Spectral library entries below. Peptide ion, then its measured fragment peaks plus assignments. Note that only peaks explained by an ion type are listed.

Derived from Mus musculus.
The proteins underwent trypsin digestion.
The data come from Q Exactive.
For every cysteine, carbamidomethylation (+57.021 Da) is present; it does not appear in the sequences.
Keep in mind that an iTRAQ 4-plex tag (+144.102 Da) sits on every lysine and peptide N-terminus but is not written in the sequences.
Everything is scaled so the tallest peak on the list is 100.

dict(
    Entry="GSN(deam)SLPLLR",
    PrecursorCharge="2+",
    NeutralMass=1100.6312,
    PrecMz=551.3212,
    mzs=[145.109,158.093,174.134,175.119,202.130,261.168,271.177,288.203,289.163,324.228,376.194,386.179,401.290,404.190,481.314,491.223,498.340,542.318,586.295,604.306,611.426,698.455,701.365,796.464,813.487],
    intensities=[43,16,16,100,34,6,26,22,10,7,4,14,5,90,19,16,18,11,7,27,6,97,7,5,19],
    ion=["cleaved tag","y(1)-NH3","a(1)","y(1)","b(1)","a(2)","y(2)-NH3","y(2)","b(2)","internal LPL","a(3)","b(3)-H2O","y(3)","b(3)","y(4)-NH3","b(4)","y(4)","prec-H2O^2","b(5)-H2O","b(5)","y(5)","y(6)","b(6)","y(7)-NH3","y(7)"]
)
Est. probability: 0.99